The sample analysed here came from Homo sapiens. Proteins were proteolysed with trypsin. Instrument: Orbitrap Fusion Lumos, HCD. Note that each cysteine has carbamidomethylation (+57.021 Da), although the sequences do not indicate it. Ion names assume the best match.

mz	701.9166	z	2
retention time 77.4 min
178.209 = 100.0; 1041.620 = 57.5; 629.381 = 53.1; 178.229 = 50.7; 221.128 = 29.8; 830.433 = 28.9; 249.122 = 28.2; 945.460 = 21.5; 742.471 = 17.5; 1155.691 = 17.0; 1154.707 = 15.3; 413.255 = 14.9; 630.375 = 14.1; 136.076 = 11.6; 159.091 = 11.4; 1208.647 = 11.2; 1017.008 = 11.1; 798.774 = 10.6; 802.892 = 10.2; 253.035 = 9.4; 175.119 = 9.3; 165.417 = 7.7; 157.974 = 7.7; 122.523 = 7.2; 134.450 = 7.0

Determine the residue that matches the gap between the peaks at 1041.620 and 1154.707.
Delta = 113.087; match: leucine or isoleucine (L/I) (residue mass 113.084).

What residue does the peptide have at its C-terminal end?
That is arginine (R).

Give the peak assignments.
1041.620 (y8+), 629.381 (y5+), 221.128 (a2+), 249.122 (b2+), 742.471 (y6+), 1154.707 (y9+), 175.119 (y1+)

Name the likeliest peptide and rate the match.
TFIGK[+114.0429]IPIMLR
Probability correct: 99%